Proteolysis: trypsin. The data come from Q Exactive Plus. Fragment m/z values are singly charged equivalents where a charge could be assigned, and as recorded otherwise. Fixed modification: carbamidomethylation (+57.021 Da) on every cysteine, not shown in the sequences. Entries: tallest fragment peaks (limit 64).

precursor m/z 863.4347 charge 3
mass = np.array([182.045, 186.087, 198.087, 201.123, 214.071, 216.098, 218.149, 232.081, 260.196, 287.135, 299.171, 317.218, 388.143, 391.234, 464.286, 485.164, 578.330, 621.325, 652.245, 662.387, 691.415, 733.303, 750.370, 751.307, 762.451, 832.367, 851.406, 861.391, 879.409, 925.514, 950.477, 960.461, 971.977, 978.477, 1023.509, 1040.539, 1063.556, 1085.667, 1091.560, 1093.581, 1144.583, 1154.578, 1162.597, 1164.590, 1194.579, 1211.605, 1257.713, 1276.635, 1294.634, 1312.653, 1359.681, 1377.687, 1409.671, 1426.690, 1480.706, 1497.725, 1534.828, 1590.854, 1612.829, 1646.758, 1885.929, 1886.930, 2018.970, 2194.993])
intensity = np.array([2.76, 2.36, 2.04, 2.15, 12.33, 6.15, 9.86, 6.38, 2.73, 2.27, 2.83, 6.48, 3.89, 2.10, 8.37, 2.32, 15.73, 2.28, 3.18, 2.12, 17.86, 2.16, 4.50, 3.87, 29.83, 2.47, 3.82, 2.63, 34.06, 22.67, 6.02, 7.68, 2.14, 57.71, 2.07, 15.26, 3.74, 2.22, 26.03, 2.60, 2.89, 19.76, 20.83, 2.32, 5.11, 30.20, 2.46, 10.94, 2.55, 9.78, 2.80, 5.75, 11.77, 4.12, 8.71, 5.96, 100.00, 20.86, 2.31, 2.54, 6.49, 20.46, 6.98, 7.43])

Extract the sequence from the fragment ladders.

The precursor ion (m/z 863.4347, charge 3+) has a neutral mass of 2587.282 Da.

y series, C-terminal residue first, counted from water plus a proton (19.018):
y2 218.149: +199.131 = a gap that could be A + K
y3 317.218: +99.069 = V
y4 464.286: +147.068 = F
y5 578.330: +114.044 = N
y6 691.415: +113.085 = L/I
y7 762.451: +71.036 = A
y8 925.514: +163.063 = Y
y9 1040.539: +115.025 = D
y10 1154.578: +114.039 = N
y11 1211.605: +57.027 = G
y12 1312.653: +101.048 = T
y13 1426.690: +114.037 = N
y14 1497.725: +71.035 = A
Delta mass, final y ion to intact peptide (MH+): 1090.56 = an open gap

b series | from N-terminus | start H+ (1.007):
b(n) 391.234: +390.227 = an open gap
b(n) 621.325: +230.091 = a gap that could be E + T, or M + V
b(n) 750.370: +129.045 = E
b(n) 879.409: +129.039 = E
b(n) 978.477: +99.068 = V
b(n) 1091.560: +113.083 = L/I
b(n) 1162.597: +71.037 = A
b(n) 1276.635: +114.038 = N
b(n) 1377.687: +101.052 = T

Putting the steps together: (390.227 Da)(230.091 Da)EEVLANTGNDYALNFV(199.131 Da). This is not a full sequence. L is written for L/I.

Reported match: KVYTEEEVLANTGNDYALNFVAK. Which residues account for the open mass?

Gap 390.227 -> KVY (390.227)
Gap 230.091 -> TE (230.090)
Gap 199.131 -> AK (199.132)
Calculated mass 2587.281 Da; observed 2587.282 Da.

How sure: high, 99%
Labelled peaks: 218.149 is y2, 317.218 is y3, 464.286 is y4, 578.330 is y5, 691.415 is y6, 762.451 is y7, 925.514 is y8, 1040.539 is y9, 1154.578 is y10, 1211.605 is y11, 1312.653 is y12, 1426.690 is y13, 1497.725 is y14, 391.234 is b3, 621.325 is b5, 750.370 is b6, 879.409 is b7, 978.477 is b8, 1091.560 is b9, 1162.597 is b10, 1276.635 is b11, 1377.687 is b12, 201.123 is y2-NH3, 1023.509 is y9-NH3, 1194.579 is y11-NH3, 1294.634 is y12-H2O, 1409.671 is y13-NH3, 1480.706 is y14-NH3, 861.391 is b7-H2O, 960.461 is b8-H2O, 1144.583 is b10-H2O, 1359.681 is b12-H2O, 1646.758 is b15-NH3, 950.477 is a8, 186.087 is internal AN, 198.087 is internal NT-H2O, 216.098 is internal NT, 287.135 is internal ANT, 299.171 is internal LAN, 388.143 is internal TGND